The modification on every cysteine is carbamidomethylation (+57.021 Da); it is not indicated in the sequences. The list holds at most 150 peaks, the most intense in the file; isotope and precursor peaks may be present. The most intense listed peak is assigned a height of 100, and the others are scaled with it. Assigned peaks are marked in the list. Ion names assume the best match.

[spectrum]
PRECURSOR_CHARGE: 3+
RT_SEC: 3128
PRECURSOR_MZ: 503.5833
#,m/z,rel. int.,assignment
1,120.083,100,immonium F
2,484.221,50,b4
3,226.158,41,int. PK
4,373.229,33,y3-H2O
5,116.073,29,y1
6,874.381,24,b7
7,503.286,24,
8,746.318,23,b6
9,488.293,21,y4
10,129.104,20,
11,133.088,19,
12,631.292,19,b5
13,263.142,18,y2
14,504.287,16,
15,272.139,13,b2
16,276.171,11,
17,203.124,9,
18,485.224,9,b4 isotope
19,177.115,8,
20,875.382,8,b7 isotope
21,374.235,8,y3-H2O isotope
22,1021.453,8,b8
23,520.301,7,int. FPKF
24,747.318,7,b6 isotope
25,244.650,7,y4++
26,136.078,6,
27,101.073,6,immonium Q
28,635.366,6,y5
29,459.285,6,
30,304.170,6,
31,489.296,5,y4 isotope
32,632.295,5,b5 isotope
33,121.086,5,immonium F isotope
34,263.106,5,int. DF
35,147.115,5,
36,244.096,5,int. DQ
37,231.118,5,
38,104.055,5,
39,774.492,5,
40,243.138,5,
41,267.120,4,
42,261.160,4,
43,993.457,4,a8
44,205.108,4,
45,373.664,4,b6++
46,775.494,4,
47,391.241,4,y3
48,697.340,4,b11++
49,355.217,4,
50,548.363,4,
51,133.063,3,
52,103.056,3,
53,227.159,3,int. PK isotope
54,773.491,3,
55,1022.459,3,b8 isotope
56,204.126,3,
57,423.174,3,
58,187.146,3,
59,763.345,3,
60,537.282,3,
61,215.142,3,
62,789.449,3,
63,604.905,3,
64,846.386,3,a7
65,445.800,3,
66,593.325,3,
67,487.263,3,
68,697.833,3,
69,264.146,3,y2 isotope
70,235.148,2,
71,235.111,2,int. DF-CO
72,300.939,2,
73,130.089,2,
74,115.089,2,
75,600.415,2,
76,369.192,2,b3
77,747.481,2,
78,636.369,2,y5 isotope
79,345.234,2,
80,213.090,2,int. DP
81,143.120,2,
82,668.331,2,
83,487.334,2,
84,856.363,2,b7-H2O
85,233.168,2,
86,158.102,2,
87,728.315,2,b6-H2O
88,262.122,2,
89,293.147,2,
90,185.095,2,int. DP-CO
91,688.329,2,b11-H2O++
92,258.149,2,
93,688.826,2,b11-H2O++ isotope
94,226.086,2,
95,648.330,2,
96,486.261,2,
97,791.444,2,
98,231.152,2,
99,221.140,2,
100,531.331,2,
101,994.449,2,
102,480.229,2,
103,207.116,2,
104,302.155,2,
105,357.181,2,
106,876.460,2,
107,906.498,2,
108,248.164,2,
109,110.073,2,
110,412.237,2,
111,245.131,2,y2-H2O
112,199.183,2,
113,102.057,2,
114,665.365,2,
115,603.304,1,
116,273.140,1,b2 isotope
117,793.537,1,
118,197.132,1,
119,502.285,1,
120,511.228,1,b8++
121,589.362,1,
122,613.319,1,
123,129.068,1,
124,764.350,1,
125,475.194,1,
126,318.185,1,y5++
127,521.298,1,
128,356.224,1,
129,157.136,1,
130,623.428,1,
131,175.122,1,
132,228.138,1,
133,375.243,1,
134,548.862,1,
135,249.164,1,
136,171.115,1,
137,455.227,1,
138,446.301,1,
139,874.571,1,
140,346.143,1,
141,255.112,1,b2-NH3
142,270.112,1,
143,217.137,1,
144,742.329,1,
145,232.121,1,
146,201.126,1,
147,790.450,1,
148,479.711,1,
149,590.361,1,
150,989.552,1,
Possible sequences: {"RDPDFDQFPKFP": "99%"}
Theoretical neutral mass: 1507.7096 Da; Cleavages seen: 10 of 11; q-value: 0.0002; Protein: 1,4-dihydroxy-2-naphthoyl-CoA synthase (menB, A0A2R8A3L4); Organism: Carnobacterium divergens; Measured neutral mass: 1507.728 Da

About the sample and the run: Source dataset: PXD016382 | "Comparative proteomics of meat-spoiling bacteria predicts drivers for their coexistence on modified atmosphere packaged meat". Experimental condition: material: bacterial cells; medium: meat simulation medium; time: exponential growth phase. Peptides were generated by digestion with trypsin. The instrument in this experiment was Q Exactive HF-X; ions were fragmented by HCD.